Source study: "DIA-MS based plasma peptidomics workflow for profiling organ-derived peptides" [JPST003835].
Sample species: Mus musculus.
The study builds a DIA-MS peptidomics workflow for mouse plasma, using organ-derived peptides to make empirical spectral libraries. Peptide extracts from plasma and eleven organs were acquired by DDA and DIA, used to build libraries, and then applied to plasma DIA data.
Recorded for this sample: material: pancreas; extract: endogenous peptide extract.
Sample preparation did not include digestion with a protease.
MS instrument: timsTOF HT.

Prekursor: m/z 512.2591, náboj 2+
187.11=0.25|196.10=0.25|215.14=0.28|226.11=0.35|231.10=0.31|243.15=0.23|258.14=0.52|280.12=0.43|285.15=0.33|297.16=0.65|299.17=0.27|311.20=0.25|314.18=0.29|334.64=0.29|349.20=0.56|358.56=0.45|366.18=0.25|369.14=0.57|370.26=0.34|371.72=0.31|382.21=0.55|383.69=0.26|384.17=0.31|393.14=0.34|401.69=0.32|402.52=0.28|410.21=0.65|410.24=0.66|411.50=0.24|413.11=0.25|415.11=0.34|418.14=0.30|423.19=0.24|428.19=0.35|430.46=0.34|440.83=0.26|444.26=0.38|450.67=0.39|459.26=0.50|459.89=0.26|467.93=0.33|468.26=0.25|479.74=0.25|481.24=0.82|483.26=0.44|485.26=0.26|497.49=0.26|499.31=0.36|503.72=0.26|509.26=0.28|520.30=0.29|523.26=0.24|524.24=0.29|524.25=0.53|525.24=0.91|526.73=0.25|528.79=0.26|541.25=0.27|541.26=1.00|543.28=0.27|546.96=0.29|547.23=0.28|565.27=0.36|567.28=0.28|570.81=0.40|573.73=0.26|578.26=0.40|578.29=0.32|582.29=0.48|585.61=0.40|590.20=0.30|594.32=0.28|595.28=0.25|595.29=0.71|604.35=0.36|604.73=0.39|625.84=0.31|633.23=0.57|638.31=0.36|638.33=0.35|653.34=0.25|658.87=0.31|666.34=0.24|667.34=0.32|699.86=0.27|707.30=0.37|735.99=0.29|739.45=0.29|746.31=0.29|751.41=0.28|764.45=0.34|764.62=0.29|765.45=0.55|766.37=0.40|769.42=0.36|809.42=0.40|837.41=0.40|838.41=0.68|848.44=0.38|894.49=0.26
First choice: LENPSPQAPA
Conf.: 0.90
Modified residues: none
Theoretical neutral mass: 1022.5033 Da
Intensity explained: 13%
Cleavages seen: 5 of 9
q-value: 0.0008
Species: Mus musculus
Observed mass: 1022.504 Da
Residues the ladder does not order: L1-N3, P4-S5, P9-A10
Labelled peaks: y2 at 187.11; a2 at 215.14; y3 at 258.14; y5 at 483.26; b5-H2O at 523.26; b5-NH3 at 524.24; b5 at 541.26; b6 at 638.31; y7 at 667.34; b7 at 766.37; a8 at 809.42; b8 at 837.41